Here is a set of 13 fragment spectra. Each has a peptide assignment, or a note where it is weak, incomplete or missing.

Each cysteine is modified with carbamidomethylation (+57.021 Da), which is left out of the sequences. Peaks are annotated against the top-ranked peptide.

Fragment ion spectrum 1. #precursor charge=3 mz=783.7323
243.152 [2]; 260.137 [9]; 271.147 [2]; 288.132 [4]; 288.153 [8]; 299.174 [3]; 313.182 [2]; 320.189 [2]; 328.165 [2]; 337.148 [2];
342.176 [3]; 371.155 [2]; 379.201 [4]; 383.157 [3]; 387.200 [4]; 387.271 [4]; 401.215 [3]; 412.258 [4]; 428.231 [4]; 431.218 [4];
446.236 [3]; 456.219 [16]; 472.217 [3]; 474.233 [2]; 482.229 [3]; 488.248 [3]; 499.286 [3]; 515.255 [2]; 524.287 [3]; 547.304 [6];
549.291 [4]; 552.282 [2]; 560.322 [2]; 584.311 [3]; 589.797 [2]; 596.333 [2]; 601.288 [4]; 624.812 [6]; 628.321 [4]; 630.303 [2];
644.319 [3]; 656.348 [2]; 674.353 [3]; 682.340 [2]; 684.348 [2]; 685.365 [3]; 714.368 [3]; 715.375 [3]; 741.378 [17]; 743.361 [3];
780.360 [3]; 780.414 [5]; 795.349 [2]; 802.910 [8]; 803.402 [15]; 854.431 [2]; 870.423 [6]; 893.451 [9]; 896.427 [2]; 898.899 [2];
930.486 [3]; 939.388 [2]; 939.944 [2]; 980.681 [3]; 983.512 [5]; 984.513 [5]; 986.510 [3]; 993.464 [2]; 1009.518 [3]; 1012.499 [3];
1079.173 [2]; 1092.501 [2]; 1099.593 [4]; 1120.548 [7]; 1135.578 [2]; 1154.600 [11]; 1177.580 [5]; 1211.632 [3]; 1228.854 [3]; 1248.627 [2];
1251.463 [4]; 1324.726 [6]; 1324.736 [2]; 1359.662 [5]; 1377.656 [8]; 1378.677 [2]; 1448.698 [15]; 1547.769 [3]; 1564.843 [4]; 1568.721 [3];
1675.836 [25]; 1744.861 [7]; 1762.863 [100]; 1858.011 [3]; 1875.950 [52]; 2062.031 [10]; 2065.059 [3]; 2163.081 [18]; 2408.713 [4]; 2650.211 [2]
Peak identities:
- 387.271: y3+ +LVR
- 547.304: y4+ +C
- 684.348: y5+ +H
- 741.378: y6+ +G
- 870.423: y7+ +E
- 983.512: y8+ +L
- 1120.548: y9+ +H
- 1177.580: y10+ +G
- 1248.627: y11+ +A
- 624.812: y11++
- 1377.656: y12+ +E
- 1448.698: y13+ +A
- 1547.769: y14+ +V
- 802.910: y15++ +G
- 1675.836: y16+ +A
- 1762.863: y17+ +S
- 1875.950: y18+ +I
- 2062.031: y19+ +W
- 2163.081: y20+ +T
- 288.153: b3+ +SVT
- 474.233: b4+ +W
- 674.353: b6+ +IS
- 552.282: y9-NH3++
- 1359.662: y12-H2O+
- 1744.861: y17-H2O+
- 456.219: b4-H2O+
- 656.348: b6-H2O+
- 1154.600: b12-H2O+
- 446.236: a4+
- 260.137: internal TW-CO
- 288.132: internal TW
- 387.200: internal VTW
- 401.215: internal TWI
- 488.248: internal TWIS
- 984.513: y8+ 13C
Proposed sequence: SVTWISAGVAEAGHLEGHCLVR (99%)
Precursor mass error: +2.3 ppm
Cleavages seen: 18 of 21
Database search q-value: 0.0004
Order taken from the database: S1-V2, L20-R22

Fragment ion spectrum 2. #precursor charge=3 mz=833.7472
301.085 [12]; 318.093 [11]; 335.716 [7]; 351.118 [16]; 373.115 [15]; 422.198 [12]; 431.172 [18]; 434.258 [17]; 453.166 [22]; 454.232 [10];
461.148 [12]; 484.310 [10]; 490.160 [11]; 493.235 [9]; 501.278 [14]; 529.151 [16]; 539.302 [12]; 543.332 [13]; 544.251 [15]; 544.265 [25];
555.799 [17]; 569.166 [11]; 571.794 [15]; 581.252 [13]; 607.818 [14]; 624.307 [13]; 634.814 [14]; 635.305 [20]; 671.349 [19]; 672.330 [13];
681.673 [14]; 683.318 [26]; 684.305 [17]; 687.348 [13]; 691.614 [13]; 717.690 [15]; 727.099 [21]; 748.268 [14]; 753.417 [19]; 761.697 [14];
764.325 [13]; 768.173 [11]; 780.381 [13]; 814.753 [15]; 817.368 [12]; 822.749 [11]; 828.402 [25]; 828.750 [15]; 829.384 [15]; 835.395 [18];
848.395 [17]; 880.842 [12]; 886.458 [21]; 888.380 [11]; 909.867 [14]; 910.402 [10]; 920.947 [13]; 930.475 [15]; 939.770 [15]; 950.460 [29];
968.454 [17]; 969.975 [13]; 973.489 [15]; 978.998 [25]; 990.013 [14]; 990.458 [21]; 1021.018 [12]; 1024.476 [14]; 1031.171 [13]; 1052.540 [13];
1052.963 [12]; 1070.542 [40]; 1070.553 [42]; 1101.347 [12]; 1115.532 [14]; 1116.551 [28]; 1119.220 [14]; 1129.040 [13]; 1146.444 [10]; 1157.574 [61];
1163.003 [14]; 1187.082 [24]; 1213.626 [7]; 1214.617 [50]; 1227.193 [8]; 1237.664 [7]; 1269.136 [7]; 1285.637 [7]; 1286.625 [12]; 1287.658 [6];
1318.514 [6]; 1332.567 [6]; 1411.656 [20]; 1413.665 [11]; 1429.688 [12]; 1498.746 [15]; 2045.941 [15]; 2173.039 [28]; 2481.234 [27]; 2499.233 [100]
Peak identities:
- 434.258: y4+
- 886.458: y8+
- 973.489: y9+ +S
- 1070.553: y10+ +P
- 1157.574: y11+ +S
- 1285.637: y12+ +Q
- 318.093: b3+ +DSD
- 431.172: b4+ +L
- 544.265: b5+ +L
- 780.381: b7+ +VH
- 968.454: b9+ +TS
- 1115.532: b10+ +F
- 1214.617: b11+ +V
- 607.818: b11++
- 1429.688: b13+ +QS
- 1052.540: y10-H2O+
- 634.814: y12-NH3++
- 969.975: y18-NH3++
- 950.460: b9-H2O+
- 1024.476: b19-H2O++
- 2499.233: parent+
Proposed sequence: DSDLLVHTSFVQSPSSLDHLSSK (99%)
Precursor mass error: -3.6 ppm
Cleavages seen: 12 of 22
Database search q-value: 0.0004
Order taken from the database: D1-D3, V6-H7, T8-S9, S16-H19, L20-K23

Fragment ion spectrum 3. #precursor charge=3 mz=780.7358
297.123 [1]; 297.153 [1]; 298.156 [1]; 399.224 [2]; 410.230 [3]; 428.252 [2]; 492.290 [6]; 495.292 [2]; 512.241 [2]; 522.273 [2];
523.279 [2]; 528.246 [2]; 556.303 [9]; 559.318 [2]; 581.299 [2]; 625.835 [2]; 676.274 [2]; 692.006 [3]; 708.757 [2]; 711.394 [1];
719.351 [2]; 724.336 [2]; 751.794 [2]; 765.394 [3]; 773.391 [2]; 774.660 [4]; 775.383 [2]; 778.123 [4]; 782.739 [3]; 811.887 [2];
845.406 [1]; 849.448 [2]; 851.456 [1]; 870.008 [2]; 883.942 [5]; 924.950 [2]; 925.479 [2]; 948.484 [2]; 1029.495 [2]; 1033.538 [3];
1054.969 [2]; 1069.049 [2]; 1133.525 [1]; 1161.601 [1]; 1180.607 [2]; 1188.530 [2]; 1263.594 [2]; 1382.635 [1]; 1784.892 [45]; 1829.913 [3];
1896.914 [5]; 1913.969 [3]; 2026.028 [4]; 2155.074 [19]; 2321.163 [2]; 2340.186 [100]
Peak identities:
- 492.290: y4+
- 849.448: y7+ +EID
- 1784.892: y16+
- 2026.028: y18+ +LQ
- 2155.074: y19+ +E
- 428.252: b4+
- 556.303: b5+ +Q
- 1033.538: b10+
- 1161.601: b11+ +Q
- 581.299: b11++
- 924.950: b17++
- 883.942: y16-H2O++
- 948.484: y17-NH3++
- 1069.049: y19-H2O++
- 297.153: b3-H2O+
- 2340.186: parent+
Proposed sequence: GKELQPGSHVQSDKEIDAFVR (90%)
Precursor mass error: -0.6 ppm
Cleavages seen: 8 of 20
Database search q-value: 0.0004
Order taken from the database: G1-K2, P6-V10, S12-K14, E15-D17, A18-R21

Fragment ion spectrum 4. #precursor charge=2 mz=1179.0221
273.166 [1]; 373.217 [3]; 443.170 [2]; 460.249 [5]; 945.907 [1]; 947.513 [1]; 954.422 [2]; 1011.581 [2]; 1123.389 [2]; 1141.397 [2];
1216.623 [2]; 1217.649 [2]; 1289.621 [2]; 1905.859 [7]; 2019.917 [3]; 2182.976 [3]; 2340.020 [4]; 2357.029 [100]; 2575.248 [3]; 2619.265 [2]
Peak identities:
- 373.217: y3+ +TPR
- 460.249: y4+ +S
- 947.513: y8+
- 1216.623: y11+ +PAT
- 1905.859: y17+
- 2019.917: y18+ +N
- 2182.976: y19+ +Y
- 1141.397: b10+
- 1123.389: b10-H2O+
- 2357.029: parent+
Proposed sequence: SSYNPCANSCPATCLTLSTPR (90%)
Precursor mass error: +2.1 ppm
Cleavages seen: 7 of 20
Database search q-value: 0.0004
Order taken from the database: P5-C10, P11-T13, C14-L17, T19-R21

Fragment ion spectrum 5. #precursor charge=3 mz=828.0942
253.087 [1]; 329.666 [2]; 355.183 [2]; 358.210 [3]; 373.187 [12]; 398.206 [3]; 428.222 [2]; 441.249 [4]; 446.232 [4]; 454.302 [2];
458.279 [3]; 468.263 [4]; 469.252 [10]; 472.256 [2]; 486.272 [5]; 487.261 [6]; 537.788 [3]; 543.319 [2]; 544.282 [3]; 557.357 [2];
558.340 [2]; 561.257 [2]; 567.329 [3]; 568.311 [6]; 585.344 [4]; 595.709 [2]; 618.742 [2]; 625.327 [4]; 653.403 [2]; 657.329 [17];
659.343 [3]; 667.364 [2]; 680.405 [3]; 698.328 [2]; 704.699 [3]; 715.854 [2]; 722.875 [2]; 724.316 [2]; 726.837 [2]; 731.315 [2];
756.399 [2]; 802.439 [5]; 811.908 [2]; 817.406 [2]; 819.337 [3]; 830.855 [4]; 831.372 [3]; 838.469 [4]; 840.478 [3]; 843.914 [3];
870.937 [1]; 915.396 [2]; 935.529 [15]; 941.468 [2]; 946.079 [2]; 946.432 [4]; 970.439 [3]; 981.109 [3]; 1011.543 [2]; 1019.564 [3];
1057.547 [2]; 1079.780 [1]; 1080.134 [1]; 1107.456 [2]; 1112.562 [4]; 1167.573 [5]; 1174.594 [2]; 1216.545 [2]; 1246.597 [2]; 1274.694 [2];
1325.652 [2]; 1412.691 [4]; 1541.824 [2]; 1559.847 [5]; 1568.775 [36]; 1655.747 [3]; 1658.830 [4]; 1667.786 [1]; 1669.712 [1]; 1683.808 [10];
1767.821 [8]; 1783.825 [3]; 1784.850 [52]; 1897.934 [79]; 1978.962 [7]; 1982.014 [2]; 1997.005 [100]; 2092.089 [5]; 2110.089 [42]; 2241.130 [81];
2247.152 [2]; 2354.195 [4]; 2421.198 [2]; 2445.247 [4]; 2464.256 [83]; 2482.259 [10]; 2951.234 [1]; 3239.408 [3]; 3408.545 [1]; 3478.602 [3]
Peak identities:
- 446.232: y4+
- 561.257: y5+ +D
- 802.439: y7+ +KL
- 1325.652: y11+
- 1412.691: y12+ +S
- 1568.775: y14+ +GV
- 1683.808: y15+ +D
- 1784.850: y16+ +T
- 1897.934: y17+ +I
- 1997.005: y18+ +V
- 2110.089: y19+ +I
- 2241.130: y20+ +M
- 2354.195: y21+ +L
- 373.187: b3+ +QLM
- 486.272: b4+ +I
- 585.344: b5+ +V
- 428.222: y4-H2O+
- 657.329: y6-NH3+
- 698.328: y12-NH3++
- 1767.821: y16-NH3+
- 1978.962: y18-H2O+
- 2092.089: y19-H2O+
- 1112.562: y20-NH3++
- 355.183: b3-H2O+
- 468.263: b4-H2O+
- 469.252: b4-NH3+
- 567.329: b5-H2O+
- 568.311: b5-NH3+
- 680.405: b6-H2O+
- 458.279: a4+
- 2482.259: parent+
Proposed sequence: QLMIVITDGVSHDRDKLDEAAR (99%)
Precursor mass error: -1.5 ppm
Cleavages seen: 13 of 21
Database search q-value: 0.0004
Order taken from the database: G9-V10, H12-D15, K16-L17, E19-R22

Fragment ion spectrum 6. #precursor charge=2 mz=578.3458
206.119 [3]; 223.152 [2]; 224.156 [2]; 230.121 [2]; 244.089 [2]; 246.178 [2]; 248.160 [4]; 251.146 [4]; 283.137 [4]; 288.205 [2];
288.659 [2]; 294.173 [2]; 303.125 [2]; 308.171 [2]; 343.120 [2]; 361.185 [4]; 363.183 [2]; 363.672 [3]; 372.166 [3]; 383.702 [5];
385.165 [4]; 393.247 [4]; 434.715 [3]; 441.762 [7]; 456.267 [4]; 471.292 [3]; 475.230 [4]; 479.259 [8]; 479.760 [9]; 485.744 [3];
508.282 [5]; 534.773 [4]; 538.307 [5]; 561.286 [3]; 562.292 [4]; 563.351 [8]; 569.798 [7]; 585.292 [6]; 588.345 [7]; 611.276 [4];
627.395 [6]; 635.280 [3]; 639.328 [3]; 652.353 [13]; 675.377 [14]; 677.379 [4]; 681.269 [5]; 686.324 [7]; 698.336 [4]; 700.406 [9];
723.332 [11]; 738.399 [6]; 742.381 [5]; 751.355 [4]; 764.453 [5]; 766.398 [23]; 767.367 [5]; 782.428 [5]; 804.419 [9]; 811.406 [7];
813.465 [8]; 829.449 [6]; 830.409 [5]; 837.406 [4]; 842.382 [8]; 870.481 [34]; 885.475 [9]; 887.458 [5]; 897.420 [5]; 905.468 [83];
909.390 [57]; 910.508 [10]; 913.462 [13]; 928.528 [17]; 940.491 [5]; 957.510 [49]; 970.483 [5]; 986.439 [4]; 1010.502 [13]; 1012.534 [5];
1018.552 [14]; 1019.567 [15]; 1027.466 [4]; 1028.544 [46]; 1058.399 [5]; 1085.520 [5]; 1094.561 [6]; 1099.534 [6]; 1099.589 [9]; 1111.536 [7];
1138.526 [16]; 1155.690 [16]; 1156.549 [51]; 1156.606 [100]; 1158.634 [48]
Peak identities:
- 246.178: y2+ +VK
- 393.247: y3+ +F
- 563.351: y5+ +GL
- 700.406: y6+ +H
- 829.449: y7+ +E
- 928.528: y8+ +V
- 910.508: b8+
- 288.659: b5-NH3++
Proposed sequence: KVVEHGLFVK (90%)
Precursor mass error: -3.6 ppm
Cleavages seen: 6 of 9
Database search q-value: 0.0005
Order taken from the database: K1-V2, G6-L7, V9-K10

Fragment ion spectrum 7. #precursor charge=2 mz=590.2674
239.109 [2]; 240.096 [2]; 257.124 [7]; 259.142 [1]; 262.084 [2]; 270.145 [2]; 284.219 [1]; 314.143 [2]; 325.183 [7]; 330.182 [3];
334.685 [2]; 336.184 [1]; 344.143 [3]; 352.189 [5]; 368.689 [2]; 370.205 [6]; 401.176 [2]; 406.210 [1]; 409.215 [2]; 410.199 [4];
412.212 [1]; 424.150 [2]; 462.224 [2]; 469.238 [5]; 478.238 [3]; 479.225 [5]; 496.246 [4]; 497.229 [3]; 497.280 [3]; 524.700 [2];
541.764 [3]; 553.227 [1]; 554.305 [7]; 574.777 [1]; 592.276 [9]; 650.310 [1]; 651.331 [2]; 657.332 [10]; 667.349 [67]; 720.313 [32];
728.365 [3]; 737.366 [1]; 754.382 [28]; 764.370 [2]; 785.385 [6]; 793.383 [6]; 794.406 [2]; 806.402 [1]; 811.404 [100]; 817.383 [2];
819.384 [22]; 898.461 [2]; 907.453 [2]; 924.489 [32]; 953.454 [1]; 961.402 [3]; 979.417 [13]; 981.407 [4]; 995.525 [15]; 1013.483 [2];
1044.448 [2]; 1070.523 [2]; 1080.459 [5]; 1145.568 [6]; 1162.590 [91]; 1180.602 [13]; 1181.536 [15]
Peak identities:
- 462.224: y4+
- 720.313: y6+ +EE
- 819.384: y7+ +V
- 410.199: y7++
- 979.417: y8+ +C
- 1080.459: y9+ +T
- 961.402: y8-H2O+
Proposed sequence: VTCVEEEASR (90%)
Precursor mass error: -3.0 ppm
Cleavages seen: 5 of 9
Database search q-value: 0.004
Order taken from the database: E7-R10

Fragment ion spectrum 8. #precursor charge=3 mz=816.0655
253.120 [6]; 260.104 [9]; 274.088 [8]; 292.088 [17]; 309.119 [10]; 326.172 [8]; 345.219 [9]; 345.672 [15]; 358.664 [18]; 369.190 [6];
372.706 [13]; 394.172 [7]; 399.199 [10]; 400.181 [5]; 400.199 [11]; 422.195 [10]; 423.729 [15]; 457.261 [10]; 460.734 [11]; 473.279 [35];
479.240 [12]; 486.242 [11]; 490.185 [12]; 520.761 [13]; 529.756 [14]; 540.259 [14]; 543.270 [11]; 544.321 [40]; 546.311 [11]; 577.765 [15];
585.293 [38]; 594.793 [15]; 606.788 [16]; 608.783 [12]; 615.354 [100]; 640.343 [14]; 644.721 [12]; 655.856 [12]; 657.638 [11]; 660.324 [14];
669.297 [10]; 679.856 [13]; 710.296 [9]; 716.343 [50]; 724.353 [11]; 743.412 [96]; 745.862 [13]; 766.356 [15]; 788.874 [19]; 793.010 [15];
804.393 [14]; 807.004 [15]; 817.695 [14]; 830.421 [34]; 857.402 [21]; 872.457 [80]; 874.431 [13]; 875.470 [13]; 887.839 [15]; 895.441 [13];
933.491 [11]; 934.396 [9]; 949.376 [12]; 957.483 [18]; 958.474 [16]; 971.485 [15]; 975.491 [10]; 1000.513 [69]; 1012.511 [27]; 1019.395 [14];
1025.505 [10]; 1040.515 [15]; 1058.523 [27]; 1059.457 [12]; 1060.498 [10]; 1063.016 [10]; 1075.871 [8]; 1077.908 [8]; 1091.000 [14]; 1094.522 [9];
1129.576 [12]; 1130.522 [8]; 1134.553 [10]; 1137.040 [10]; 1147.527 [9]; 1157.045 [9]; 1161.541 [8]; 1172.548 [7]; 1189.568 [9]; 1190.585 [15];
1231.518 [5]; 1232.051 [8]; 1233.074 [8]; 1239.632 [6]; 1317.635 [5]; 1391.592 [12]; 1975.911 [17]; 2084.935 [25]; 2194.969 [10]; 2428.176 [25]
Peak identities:
- 345.219: y3+ +GLR
- 473.279: y4+ +Q
- 544.321: y5+ +A
- 615.354: y6+ +A
- 743.412: y7+ +Q
- 872.457: y8+ +E
- 1000.513: y9+ +Q
- 1129.576: y10+ +E
- 585.293: b5+
- 716.343: b6+ +M
- 957.483: b8+ +LQ
- 479.240: b8++
- 1058.523: b9+ +T
- 1189.568: b10+ +M
- 1317.635: b11+ +Q
- 1239.632: y11-H2O+
- 857.402: y15-NH3++
- 1040.515: b9-H2O+
- 520.761: b9-H2O++
- 1172.548: b10-NH3+
- 2084.935: b18-NH3+
- 260.104: internal QM
- 399.199: internal QAAQ
- 400.181: internal EQAA
Proposed sequence: KEQAQMLQTMQEQEQAAQGLR (99%)
Precursor mass error: +0.3 ppm
Cleavages seen: 13 of 20
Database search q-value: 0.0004
Order taken from the database: K1-Q5, L7-Q8, G19-R21

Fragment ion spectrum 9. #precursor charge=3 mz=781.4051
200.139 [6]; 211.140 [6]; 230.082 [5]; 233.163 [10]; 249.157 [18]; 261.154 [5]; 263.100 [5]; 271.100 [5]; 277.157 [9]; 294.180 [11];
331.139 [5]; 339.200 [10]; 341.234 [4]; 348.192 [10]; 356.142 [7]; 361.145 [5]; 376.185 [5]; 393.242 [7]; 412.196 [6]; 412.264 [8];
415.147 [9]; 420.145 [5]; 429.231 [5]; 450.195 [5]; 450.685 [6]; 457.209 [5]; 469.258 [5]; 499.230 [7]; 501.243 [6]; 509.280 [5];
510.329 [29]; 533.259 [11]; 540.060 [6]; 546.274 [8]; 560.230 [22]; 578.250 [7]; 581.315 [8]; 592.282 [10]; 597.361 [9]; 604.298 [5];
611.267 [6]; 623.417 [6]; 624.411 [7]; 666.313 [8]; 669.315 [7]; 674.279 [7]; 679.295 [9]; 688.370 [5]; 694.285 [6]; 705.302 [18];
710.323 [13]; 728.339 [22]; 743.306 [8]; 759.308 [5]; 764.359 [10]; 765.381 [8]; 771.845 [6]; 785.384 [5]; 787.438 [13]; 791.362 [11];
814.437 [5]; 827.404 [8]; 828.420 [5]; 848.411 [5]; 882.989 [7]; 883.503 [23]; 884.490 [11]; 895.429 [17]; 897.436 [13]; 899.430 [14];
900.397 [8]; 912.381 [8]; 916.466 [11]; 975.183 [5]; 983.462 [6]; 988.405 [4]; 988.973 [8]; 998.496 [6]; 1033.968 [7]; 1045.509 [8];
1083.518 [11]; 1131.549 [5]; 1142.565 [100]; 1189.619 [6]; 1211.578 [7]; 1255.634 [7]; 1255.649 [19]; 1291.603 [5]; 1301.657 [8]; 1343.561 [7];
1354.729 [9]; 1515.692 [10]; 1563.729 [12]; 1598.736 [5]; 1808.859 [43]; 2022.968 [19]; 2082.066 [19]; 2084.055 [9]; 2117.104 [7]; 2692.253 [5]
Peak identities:
- 688.370: y6+
- 787.438: y7+ +V
- 916.466: y8+ +E
- 1045.509: y9+ +E
- 1142.565: y10+ +P
- 1255.649: y11+ +L
- 1354.729: y12+ +V
- 882.989: y16++
- 2082.066: y19+ +DSD
- 376.185: b3+ +LFD
- 578.250: b5+ +SD
- 899.430: y8-NH3+
- 560.230: b5-H2O+
- 233.163: a2+
- 348.192: a3+
- 356.142: internal PEE
- 415.147: internal DSDP
- 510.329: internal PITVV
Proposed sequence: LFDSDPITVVLPEEVSKDNPK (99%)
Precursor mass error: -5.0 ppm
Cleavages seen: 10 of 20
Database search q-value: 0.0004
Order taken from the database: L1-F2, S4-D5, P6-V9, S16-K21

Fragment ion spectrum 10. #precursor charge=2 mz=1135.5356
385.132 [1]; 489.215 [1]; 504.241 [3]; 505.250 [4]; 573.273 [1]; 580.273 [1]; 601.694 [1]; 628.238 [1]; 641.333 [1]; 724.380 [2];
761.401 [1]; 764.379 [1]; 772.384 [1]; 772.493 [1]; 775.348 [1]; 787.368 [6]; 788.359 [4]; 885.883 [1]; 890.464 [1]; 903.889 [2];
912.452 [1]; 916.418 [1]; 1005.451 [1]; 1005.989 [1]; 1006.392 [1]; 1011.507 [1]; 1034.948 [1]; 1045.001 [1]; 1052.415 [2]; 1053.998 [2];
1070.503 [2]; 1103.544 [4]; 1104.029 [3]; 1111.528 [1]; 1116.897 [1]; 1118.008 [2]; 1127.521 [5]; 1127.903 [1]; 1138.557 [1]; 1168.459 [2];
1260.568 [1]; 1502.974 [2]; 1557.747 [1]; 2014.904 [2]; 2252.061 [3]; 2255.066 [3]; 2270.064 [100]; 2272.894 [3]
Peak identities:
- 504.241: y4+
- 787.368: y7+ +PGE
- 1053.998: y20++
- 573.273: b6+
- 912.452: b9+ +PLE
- 1011.507: b10+ +V
- 1127.521: y10-H2O+
- 1045.001: y20-H2O++
- 2270.064: parent+
Proposed sequence: YPPGGTPLEVNKDDPGEPM[Oxidation]QL (90%)
Precursor mass error: -0.3 ppm
Cleavages seen: 6 of 20
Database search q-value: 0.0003
Order taken from the database: P2-T6, P7-E9, N11-D14, P15-E17, P18-L21

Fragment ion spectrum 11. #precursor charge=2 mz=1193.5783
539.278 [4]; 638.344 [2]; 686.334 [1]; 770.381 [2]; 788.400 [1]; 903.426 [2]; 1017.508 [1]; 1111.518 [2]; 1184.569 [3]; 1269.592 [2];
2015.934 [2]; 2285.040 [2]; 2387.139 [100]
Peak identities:
- 539.278: y4+
- 638.344: y5+ +V
- 1111.518: y10+
- 1269.592: y12+ +SA
- 2015.934: y19+
- 788.400: b8+
- 903.426: b9+ +D
- 770.381: b8-H2O+
- 1184.569: parent-H2O++
Proposed sequence: GSLLGCSIDITSAADSEAVTYQK (90%)
Precursor mass error: +2.1 ppm
Cleavages seen: 7 of 22
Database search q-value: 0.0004
Order taken from the database: G1-L4, G5-I8, I10-T11, S12-A13, A14-A18, T20-K23

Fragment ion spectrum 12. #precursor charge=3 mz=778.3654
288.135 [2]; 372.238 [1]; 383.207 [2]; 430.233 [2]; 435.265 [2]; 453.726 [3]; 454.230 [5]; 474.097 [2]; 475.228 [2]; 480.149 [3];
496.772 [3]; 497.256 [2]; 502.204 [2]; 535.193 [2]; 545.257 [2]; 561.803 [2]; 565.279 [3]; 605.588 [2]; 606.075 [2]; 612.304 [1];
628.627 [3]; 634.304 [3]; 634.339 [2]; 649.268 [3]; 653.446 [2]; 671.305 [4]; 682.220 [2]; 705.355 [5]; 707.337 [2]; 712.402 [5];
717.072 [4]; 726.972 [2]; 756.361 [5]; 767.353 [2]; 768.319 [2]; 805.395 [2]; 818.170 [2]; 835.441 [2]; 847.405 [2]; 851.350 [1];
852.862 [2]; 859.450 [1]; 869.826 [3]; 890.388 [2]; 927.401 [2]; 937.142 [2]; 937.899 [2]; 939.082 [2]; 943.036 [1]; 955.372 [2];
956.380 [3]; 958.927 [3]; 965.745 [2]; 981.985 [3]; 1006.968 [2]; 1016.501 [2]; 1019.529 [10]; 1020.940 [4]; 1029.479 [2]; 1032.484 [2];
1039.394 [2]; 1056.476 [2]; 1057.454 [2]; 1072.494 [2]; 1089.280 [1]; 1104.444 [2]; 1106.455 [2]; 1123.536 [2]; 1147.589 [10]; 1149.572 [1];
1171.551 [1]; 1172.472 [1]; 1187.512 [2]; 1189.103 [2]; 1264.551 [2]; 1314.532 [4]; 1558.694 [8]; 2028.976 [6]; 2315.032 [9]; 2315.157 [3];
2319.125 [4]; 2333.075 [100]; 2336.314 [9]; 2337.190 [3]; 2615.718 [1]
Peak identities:
- 1314.532: y11+
- 453.726: b8++
- 1019.529: b9+ +I
- 1147.589: b10+ +Q
- 705.355: b12++ +FD
- 649.268: y11-NH3++
- 2333.075: parent+
Proposed sequence: ASTRPQHQIQFDEDMDSSLK (60%); alternatively other (40%)

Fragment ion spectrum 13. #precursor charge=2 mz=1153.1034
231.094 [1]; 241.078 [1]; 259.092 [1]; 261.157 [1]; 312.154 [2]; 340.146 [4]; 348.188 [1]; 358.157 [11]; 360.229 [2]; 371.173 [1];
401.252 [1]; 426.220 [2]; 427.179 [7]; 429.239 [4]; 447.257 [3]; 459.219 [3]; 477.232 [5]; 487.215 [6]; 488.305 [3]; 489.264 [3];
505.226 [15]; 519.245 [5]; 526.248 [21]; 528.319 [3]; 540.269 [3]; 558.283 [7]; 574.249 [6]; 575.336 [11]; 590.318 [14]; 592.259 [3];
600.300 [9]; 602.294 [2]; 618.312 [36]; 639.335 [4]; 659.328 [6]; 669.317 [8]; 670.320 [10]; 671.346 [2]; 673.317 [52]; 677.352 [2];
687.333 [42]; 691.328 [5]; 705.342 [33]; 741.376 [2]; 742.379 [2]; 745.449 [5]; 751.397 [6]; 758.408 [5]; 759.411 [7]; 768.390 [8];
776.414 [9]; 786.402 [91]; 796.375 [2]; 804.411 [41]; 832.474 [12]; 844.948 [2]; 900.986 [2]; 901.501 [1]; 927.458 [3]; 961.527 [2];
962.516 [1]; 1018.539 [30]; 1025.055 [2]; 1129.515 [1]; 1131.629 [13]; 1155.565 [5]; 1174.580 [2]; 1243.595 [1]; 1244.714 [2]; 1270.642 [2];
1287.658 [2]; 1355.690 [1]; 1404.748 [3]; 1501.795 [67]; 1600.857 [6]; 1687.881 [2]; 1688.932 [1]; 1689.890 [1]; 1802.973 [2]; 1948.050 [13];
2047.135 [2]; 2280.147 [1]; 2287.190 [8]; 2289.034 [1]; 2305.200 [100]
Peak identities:
- 488.305: y4+
- 575.336: y5+ +S
- 745.449: y7+ +GI
- 832.474: y8+ +S
- 961.527: y9+ +E
- 1018.539: y10+ +G
- 1131.629: y11+ +L
- 1244.714: y12+ +I
- 1404.748: y13+ +C
- 1501.795: y14+ +P
- 751.397: y14++
- 1600.857: y15+ +V
- 1687.881: y16+ +S
- 900.986: y17++ +L
- 1948.050: y18+ +F
- 2047.135: y19+ +V
- 259.092: b2+ +EE
- 358.157: b3+ +V
- 505.226: b4+ +F
- 618.312: b5+ +L
- 705.342: b6+ +S
- 804.411: b7+ +V
- 1174.580: b10+ +PCI
- 1287.658: b11+ +L
- 241.078: b2-H2O+
- 340.146: b3-H2O+
- 487.215: b4-H2O+
- 600.300: b5-H2O+
- 687.333: b6-H2O+
- 786.402: b7-H2O+
- 231.094: a2+
- 477.232: a4+
- 590.318: a5+
- 677.352: a6+
- 776.414: a7+
- 2305.200: parent+
- 261.157: internal FL
- 348.188: internal FLS
- 360.229: internal VFL
- 371.173: internal PCI
- 447.257: internal VFLS
- 670.320: internal PCILGE
Proposed sequence: EEVFLSVPCILGESGISDIIK (99%)
Precursor mass error: -0.0 ppm
Cleavages seen: 15 of 20
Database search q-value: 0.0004
Order taken from the database: G15-I16, D18-K21

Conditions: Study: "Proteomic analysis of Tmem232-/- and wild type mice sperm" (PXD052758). Sample source (organism): Mus musculus. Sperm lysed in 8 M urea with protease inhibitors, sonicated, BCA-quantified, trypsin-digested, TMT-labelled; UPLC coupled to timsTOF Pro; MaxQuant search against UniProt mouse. Protein digestion was performed with trypsin. Analysis was carried out on timsTOF Pro. Processing: isotope clusters collapsed and converted to charge 1; other peaks left as measured.